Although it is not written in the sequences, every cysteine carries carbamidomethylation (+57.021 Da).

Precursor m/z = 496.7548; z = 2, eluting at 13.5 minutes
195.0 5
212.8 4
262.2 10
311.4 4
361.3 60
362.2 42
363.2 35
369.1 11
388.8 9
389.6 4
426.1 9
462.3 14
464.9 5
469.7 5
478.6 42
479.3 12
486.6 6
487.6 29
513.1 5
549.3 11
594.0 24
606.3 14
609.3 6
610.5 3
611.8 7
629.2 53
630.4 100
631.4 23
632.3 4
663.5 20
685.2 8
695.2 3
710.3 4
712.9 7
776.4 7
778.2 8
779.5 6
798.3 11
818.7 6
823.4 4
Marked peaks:
y2 +SR	262.2
y3 +T	363.2
y4 +V	462.3
y5 +S	549.3
y6 +G	606.3
y7 +G	663.5
y8 +L	776.4
y8^2	388.8
b7	630.4
b4-18	369.1
precursor-18^2	487.6
b7 iso1	631.4
Interpretation: ESLGGSVTSR
Confidence: 99%
Modified residues: none; Chemical formula: C39H69N13O17; Mass error: +1.6 ppm; Share of listed intensity explained: 44%; Backbone bonds with an ion: 7 of 9; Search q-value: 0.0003; Protein: FtsX-like permease family protein (Amuc_0334, B2UMW7); Position in protein: 791-800; Species: Akkermansia muciniphila; Observed mass: 991.495 Da; Residues whose order the peaks leave open: E1-S2, S9-R10

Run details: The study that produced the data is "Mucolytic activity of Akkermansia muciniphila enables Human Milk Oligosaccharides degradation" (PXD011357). Sampled organism(s): Akkermansia muciniphila ATCC BAA-835. The study asks whether Akkermansia muciniphila can grow on human milk and degrade human milk oligosaccharides using its mucin-degrading enzymes. Label-free proteomics compared cells grown in basal medium with purified mucin (15 h) against cells grown with 10% human milk (48 h), with 4 biological replicates each and each gel lane cut into three slices. Sample conditions: strain: Muc T (ATCC BAA-835); material: cells; genotype: wild type; medium: basal medium with 0.5% purified mucin; time: 15 h. Cleaved with trypsin. Which instrument and fragmentation? LTQ Orbitrap and CID. MS2 resolution: low (0.5 m/z tolerance).